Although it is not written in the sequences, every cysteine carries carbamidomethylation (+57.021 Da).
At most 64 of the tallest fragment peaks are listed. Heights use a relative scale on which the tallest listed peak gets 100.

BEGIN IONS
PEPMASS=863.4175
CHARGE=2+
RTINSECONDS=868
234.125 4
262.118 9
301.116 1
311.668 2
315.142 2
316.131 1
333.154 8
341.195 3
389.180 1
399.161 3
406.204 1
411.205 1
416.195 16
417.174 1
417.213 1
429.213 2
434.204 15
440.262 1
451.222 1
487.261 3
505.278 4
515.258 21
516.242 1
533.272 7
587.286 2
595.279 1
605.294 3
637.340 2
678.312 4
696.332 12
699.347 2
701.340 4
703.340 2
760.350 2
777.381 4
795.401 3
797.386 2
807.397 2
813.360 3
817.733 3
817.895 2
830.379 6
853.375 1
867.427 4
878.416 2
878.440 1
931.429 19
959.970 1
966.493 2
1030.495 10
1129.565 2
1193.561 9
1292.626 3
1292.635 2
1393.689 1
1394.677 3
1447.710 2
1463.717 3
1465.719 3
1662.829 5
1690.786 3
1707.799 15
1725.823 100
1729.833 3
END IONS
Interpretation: NFATVYVTENM(ox)VGHK
Match probability: 0.99
Chemical formula: C76H116N20O24S; Calculated monoisotopic mass: 1724.8192 Da; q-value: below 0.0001; Neutral mass: 1724.820 Da
Annotated peaks: 341.195 y3; 440.262 y4; 701.340 y6; 830.379 y7; 931.429 y8; 1030.495 y9; 1193.561 y10; 1292.626 y11; 1393.689 y12; 262.118 b2; 333.154 b3; 434.204 b4; 533.272 b5; 696.332 b6; 795.401 b7; 637.340 y6-CH4SO; 813.360 y7-NH3; 867.427 y8-CH4SO; 966.493 y9-CH4SO; 1129.565 y10-CH4SO; 797.386 y14-H2O++; 315.142 b3-H2O; 316.131 b3-NH3; 416.195 b4-H2O; 417.174 b4-NH3; 515.258 b5-H2O; 516.242 b5-NH3; 777.381 b7-H2O; 878.440 b8-H2O; 234.125 a2; 505.278 a5; 1725.823 prec

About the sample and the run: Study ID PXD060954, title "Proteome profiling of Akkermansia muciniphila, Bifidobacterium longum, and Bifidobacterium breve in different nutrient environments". Sample species: Akkermansia muciniphila ATCC BAA-835. Recorded for this sample: strain: ATCC BAA-835; treatment: monoculture; medium: BHI base medium; material: cell pellet; time: 24 h. Protease used: trypsin. For these measurements the instrument was timsTOF Pro.